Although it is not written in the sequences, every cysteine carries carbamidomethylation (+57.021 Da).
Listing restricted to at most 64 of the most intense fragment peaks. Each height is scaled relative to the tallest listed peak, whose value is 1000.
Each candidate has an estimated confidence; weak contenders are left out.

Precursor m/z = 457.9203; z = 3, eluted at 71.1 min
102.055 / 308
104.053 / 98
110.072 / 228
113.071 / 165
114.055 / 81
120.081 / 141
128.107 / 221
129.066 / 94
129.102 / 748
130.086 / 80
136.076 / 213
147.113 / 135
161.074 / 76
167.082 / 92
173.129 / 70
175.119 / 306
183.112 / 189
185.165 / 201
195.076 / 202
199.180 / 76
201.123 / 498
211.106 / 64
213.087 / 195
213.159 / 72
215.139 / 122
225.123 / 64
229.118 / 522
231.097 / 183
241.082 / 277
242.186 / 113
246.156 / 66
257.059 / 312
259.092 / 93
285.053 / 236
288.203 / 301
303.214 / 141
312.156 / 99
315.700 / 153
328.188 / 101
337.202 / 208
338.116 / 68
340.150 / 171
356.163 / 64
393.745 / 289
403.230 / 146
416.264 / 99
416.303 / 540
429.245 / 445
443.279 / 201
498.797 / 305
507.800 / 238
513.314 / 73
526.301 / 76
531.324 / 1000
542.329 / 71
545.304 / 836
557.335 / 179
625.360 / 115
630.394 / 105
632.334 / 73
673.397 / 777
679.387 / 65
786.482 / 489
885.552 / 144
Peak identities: 175.119 is y1 | 288.203 is y2 | 416.264 is y3 | 545.304 is y4 | 673.397 is y5 | 337.202 is y5²⁺ | 786.482 is y6 | 393.745 is y6²⁺ | 885.552 is y7 | 443.279 is y7²⁺ | 507.800 is y8²⁺ | 557.335 is y9²⁺ | 259.092 is b2 | 498.797 is y8-H2O²⁺ | 241.082 is b2-H2O | 340.150 is b3-H2O | 102.055 is a1 | 231.097 is a2 | 328.188 is internal-VEV
Proposed sequence: EEVEVLKEQIR
Estimated probability: 0.99
Other candidates: none
Chemical formula: C59H102N16O21; Calculated monoisotopic mass: 1370.7405 Da; Matched intensity: 39%; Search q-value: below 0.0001; Order taken from the database: none

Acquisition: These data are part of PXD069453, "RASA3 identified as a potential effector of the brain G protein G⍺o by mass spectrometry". The analysed material came from Mus musculus. Protease for the digest: trypsin. Which instrument? Q Exactive Plus.